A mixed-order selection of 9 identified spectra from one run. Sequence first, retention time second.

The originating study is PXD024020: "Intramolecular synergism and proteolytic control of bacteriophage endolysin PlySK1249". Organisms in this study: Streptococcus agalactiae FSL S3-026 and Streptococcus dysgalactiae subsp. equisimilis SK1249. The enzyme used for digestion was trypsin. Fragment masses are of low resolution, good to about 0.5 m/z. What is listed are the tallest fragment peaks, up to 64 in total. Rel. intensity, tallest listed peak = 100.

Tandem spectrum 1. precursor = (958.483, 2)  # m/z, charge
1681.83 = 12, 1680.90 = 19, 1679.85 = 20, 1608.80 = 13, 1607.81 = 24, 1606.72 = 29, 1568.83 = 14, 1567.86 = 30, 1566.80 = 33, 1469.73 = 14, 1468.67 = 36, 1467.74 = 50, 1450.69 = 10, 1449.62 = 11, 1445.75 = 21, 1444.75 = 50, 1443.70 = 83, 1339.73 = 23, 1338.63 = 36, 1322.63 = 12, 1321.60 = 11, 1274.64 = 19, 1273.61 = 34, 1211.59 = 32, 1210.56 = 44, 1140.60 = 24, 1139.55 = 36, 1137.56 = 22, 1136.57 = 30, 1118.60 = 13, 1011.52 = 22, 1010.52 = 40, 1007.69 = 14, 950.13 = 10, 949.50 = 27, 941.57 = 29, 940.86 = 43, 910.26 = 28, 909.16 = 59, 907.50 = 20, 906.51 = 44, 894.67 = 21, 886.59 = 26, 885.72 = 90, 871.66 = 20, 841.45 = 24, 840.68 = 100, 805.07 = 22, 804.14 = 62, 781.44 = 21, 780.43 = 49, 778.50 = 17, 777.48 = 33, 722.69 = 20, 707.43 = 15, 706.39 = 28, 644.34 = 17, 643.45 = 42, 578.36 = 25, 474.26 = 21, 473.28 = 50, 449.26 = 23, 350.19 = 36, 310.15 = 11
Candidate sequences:
1. VHLVEQAETEHGIYYK, probability 99%
Labelled peaks:
310.15: y2
350.19: b3
449.26: b4
473.28: y3
474.26: y3 isotope
578.36: b5
643.45: y5
644.34: y5 isotope
706.39: b6
707.43: b6 isotope
777.48: b7
778.50: b7 isotope
780.43: y6
781.44: y6 isotope
804.14: b14 2+
840.68: y14 2+
885.72: b15 2+
906.51: b8
907.50: b8 isotope
909.16: y15 2+
949.50: prec-H2O 2+
1010.52: y8
1011.52: y8 isotope
1118.60: b10-H2O
1136.57: b10
1137.56: b10 isotope
1139.55: y9
1140.60: y9 isotope
1210.56: y10
1211.59: y10 isotope
1273.61: b11
1274.64: b11 isotope
1321.60: y11-NH3
1338.63: y11
1339.73: y11 isotope
1443.70: b13
1444.75: b13 isotope
1449.62: y12-H2O
1467.74: y12
1468.67: y12 isotope
1566.80: y13
1567.86: y13 isotope
1606.72: b14
1607.81: b14 isotope
1679.85: y14
1680.90: y14 isotope
Elution time: 41.8 minutes

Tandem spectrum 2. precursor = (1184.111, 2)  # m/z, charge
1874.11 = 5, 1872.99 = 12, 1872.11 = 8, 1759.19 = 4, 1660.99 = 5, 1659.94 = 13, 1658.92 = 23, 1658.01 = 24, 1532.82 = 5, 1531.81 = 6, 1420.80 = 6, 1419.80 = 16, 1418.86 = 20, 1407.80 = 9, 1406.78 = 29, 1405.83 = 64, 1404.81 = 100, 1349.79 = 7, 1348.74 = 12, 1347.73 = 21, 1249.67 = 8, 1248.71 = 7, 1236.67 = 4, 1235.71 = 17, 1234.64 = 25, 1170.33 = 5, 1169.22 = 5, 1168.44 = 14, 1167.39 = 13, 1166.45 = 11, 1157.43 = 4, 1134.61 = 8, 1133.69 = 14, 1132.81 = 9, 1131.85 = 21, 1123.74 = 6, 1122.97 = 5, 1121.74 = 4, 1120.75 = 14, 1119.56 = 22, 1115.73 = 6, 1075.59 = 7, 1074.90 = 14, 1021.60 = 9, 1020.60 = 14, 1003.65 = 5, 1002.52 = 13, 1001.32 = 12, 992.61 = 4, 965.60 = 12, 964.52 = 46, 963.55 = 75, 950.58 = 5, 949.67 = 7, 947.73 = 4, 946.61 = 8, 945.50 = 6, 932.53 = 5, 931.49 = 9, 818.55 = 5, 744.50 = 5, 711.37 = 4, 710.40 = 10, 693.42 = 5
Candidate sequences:
1. LTYEVTEIALDRPGVTLEFNS, probability 99%
Labelled peaks:
693.42: y6-NH3
710.40: y6
711.37: y6 isotope
818.55: b7-H2O
931.49: b8-H2O
945.50: y9-H2O
946.61: y9-NH3
947.73: y9-NH3 isotope
949.67: b8
950.58: b8 isotope
963.55: y9
964.52: y9 isotope
992.61: a9
1001.32: b18 2+
1002.52: b9-H2O
1003.65: b9-H2O isotope
1020.60: b9
1021.60: b9 isotope
1074.90: b19 2+
1115.73: b10-H2O
1119.56: y10
1120.75: y10 isotope
1131.85: b20 2+
1133.69: b10
1134.61: b10 isotope
1234.64: y11
1235.71: y11 isotope
1248.71: b11
1347.73: y12
1348.74: y12 isotope
1404.81: b12
1405.83: b12 isotope
1418.86: y13
1419.80: y13 isotope
1531.81: y14
1532.82: y14 isotope
1658.01: b15
1658.92: b15 isotope
1759.19: b16
1872.11: b17
Elution time: 72.9 minutes

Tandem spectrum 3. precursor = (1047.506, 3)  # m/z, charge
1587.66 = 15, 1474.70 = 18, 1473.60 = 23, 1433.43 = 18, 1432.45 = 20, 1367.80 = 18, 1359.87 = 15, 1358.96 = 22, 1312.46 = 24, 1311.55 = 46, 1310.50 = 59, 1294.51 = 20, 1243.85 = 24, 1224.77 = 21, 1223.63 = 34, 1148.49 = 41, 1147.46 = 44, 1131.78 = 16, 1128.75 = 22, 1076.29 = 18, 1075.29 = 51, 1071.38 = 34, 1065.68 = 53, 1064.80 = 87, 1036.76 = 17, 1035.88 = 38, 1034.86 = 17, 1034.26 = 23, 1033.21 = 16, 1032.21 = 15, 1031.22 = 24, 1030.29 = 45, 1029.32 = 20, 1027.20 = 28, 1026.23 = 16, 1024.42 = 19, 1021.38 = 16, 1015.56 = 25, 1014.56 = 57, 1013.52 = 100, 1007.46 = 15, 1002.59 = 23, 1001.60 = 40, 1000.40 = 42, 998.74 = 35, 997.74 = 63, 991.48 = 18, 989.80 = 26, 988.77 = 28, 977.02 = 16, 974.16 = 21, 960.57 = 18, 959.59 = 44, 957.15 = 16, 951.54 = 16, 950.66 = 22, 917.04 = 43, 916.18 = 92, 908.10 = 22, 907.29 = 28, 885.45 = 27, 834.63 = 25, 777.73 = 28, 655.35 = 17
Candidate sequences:
1. LTSLFSHVQPITQTNYYFDTETFEMK, probability 99%
Labelled peaks:
655.35: y5
777.73: b14 2+
834.63: b15 2+
885.45: b8 or y7
916.18: b16 2+
959.59: y15 2+
997.74: b17 2+
1000.40: y8
1013.52: b9
1014.56: b9 isotope
1064.80: y17 2+
1071.38: b18 2+
1128.75: b19 2+ or y18 2+
1147.46: y9
1223.63: b11
1224.77: b11 isotope
1243.85: b21 2+
1310.50: y10
1311.55: y10 isotope
1367.80: b23 2+
1432.45: b24 2+
1473.60: y11
1474.70: y11 isotope
1587.66: y12
Elution time: 73.0 minutes

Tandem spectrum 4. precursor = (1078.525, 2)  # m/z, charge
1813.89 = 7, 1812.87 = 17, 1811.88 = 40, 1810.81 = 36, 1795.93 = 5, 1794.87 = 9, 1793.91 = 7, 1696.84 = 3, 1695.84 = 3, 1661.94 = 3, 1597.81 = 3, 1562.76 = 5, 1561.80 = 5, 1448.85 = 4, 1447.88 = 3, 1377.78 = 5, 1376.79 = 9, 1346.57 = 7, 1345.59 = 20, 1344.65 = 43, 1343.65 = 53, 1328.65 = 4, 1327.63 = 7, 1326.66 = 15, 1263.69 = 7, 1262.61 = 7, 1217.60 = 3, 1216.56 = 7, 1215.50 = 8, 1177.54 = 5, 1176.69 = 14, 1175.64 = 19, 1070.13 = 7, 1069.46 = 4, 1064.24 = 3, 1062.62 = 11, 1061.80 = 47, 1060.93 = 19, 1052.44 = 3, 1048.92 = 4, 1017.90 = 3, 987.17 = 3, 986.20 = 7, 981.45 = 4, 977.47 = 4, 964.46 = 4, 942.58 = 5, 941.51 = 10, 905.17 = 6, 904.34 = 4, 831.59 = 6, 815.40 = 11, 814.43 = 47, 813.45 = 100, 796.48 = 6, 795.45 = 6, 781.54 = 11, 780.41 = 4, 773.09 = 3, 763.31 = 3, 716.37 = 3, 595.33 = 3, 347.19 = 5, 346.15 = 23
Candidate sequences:
1. NAYFVNANSPHKPGVVDGNR, probability 90%
Labelled peaks:
346.15: y3
595.33: b5
716.37: y7
763.31: b7-NH3
780.41: b7
781.54: y15 2+
795.45: y8-H2O
813.45: y8
814.43: y8 isotope
941.51: y9
942.58: y9 isotope
964.46: b9-NH3
981.45: b9
986.20: y18 2+
1069.46: prec-H2O 2+
1175.64: y11
1176.69: y11 isotope
1215.50: b11
1216.56: b11 isotope
1262.61: y12
1326.66: b12-NH3
1327.63: b12-NH3 isotope
1343.65: b12
1344.65: b12 isotope
1376.79: y13
1377.78: y13 isotope
1447.88: y14
1561.80: y15
1562.76: y15 isotope
1695.84: b16
1696.84: b16 isotope
1793.91: b17-NH3
1794.87: b17-NH3 isotope
1810.81: b17
1811.88: b17 isotope
Elution time: 38.3 minutes

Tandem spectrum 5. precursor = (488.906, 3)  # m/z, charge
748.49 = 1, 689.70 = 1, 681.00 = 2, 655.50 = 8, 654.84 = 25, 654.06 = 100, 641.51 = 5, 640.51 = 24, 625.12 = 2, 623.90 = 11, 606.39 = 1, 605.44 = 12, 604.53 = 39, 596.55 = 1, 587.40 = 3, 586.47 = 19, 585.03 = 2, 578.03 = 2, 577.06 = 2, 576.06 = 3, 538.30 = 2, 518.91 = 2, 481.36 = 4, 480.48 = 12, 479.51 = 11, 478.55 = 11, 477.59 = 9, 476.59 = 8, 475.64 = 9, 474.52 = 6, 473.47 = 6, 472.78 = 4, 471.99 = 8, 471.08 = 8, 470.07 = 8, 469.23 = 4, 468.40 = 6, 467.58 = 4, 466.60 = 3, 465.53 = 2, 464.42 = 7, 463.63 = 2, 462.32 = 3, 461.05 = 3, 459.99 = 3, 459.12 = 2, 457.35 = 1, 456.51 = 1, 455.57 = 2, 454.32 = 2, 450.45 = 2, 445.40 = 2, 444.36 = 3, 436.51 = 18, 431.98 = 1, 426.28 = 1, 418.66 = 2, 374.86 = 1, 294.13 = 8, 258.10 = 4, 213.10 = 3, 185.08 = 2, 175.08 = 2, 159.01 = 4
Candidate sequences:
1. SAVGNGVDKVEDM(+15.99)K, probability 99%
Labelled peaks:
159.01: b2
258.10: b3
294.13: y2
436.51: y12 3+
464.42: b10 2+
576.06: y10 2+
586.47: b12 2+
604.53: y11 2+
654.06: y12 2+
Elution time: 31.9 minutes

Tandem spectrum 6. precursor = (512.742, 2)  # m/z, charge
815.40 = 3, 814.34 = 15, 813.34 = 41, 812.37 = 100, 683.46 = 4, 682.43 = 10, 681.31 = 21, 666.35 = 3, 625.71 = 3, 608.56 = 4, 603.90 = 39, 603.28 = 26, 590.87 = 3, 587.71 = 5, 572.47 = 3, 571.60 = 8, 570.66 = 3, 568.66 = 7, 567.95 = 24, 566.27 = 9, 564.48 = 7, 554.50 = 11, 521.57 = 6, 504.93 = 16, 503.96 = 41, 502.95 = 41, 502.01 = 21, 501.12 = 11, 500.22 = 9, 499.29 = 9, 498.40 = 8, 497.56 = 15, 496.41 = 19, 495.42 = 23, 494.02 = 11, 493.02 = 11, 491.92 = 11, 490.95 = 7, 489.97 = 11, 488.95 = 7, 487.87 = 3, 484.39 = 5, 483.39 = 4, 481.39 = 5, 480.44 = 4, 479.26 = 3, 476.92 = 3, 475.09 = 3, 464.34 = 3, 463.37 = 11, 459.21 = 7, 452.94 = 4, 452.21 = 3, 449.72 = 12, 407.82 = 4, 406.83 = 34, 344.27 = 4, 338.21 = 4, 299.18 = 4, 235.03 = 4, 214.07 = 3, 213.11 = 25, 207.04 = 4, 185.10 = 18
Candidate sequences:
1. VLMDNNYR, probability 90%
Labelled peaks:
185.10: a2
213.11: b2
338.21: y2
344.27: b3
406.83: y6 2+
452.21: y3
459.21: b4
463.37: y7 2+
503.96: prec-H2O 2+
566.27: y4
681.31: y5
682.43: y5 isotope
812.37: y6
813.34: y6 isotope
Elution time: 37.9 minutes

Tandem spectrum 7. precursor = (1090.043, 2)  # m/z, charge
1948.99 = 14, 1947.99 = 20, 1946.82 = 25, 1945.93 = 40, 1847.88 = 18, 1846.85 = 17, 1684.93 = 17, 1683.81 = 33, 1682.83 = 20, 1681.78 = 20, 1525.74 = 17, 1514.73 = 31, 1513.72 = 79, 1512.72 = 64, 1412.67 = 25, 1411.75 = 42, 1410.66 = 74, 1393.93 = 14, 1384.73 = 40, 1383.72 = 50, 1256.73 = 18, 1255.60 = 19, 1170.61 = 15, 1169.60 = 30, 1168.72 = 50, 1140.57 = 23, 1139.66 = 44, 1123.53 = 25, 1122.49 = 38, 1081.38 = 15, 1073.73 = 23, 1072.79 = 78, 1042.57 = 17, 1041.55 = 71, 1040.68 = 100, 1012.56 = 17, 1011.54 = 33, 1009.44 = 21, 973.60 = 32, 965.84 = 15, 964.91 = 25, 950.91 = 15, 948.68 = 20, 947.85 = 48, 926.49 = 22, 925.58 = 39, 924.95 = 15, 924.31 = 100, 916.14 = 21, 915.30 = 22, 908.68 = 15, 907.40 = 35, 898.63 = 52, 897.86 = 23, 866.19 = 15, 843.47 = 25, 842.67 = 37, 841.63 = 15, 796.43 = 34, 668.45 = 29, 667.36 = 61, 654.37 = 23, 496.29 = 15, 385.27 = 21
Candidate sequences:
1. VWVIGVDRDQSQEGNYVSK, probability 99%
Labelled peaks:
385.27: b3
496.29: y4
654.37: b6
667.36: y6
668.45: y6 isotope
796.43: y7
841.63: y15 2+
842.67: b15 2+
897.86: y16 2+
907.40: y8-NH3 or b8-H2O
924.31: y8
925.58: b8
926.49: b8 isotope
947.85: y17 2+
973.60: b17 2+
1011.54: y9
1012.56: y9 isotope
1040.68: y18 2+ or b9
1081.38: prec-H2O 2+
1122.49: y10-NH3
1123.53: y10-NH3 isotope
1139.66: y10
1140.57: y10 isotope
1168.72: b10
1169.60: b10 isotope
1255.60: b11
1256.73: b11 isotope
1383.72: b12
1384.73: b12 isotope
1410.66: y12
1411.75: y12 isotope
1512.72: b13
1525.74: y13
1681.78: y15
1682.83: y15 isotope
1683.81: b15
1684.93: b15 isotope
1846.85: b16
1847.88: b16 isotope
1945.93: b17
1946.82: b17 isotope
Elution time: 51.4 minutes

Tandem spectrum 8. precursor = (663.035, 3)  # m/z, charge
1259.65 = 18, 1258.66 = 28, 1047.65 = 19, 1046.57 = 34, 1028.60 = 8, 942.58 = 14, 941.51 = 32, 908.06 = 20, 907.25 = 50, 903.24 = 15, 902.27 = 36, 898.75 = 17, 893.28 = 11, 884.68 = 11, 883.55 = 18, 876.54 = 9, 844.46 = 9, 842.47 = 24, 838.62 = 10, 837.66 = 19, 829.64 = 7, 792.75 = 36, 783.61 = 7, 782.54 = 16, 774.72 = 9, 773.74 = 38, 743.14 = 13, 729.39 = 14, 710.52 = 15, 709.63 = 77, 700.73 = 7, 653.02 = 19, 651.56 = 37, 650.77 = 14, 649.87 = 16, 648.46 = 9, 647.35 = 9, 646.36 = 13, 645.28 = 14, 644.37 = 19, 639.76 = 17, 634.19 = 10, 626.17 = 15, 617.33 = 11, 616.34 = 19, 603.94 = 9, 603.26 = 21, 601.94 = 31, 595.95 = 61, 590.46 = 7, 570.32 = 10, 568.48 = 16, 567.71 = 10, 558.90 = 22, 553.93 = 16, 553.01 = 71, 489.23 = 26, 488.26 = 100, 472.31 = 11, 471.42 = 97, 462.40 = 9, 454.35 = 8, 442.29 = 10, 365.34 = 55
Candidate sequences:
1. ALEQKVLTYPDLKPTDR, probability 99%
Labelled peaks:
365.34: y6 2+
442.29: b4 or b8 2+
462.40: y8-H2O 2+
471.42: y8 2+
488.26: y4
489.23: y4 isotope
553.01: y9 2+
558.90: y14 3+
570.32: b5
601.94: y15 3+
603.26: y10 2+
616.34: y5
709.63: y12 2+
729.39: y6
773.74: y13 2+
782.54: b7
783.61: b7 isotope
837.66: y14 2+
844.46: y7
883.55: b8
884.68: b8 isotope
902.27: y15 2+
907.25: b16 2+
941.51: y8
942.58: y8 isotope
1028.60: b9-H2O
1046.57: b9
1047.65: b9 isotope
1258.66: b11
1259.65: b11 isotope
Elution time: 47.8 minutes

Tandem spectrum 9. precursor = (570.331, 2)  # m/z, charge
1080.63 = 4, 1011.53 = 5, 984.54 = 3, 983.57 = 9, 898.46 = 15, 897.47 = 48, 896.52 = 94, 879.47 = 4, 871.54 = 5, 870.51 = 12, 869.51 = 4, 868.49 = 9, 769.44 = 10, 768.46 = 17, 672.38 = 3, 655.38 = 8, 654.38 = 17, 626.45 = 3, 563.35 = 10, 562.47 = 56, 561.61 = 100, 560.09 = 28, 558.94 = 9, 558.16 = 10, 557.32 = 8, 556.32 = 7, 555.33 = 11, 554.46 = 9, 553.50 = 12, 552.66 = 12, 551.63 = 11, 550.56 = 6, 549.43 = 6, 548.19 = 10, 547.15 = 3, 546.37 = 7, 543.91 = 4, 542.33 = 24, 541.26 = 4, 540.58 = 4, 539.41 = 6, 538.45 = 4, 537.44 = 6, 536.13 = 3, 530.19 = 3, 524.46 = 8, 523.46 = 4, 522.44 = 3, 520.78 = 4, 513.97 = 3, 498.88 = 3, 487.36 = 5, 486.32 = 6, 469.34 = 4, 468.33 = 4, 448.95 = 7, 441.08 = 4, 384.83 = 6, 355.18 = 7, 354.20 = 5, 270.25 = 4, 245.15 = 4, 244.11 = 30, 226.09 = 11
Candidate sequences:
1. RLPTSVNQPK, probability 99%
Labelled peaks:
226.09: y2-H2O
244.11: y2
270.25: b2
354.20: y3-H2O
355.18: y3-NH3
468.33: b4
469.34: y4-NH3
486.32: y4
537.44: b5-H2O
555.33: b5
561.61: prec-H2O 2+
626.45: a6
654.38: b6
672.38: y6
768.46: b7
769.44: b7 isotope
868.49: a8
870.51: y8
871.54: y8 isotope
879.47: b8-NH3
896.52: b8
897.47: b8 isotope
983.57: y9
984.54: y9 isotope
Elution time: 30.4 minutes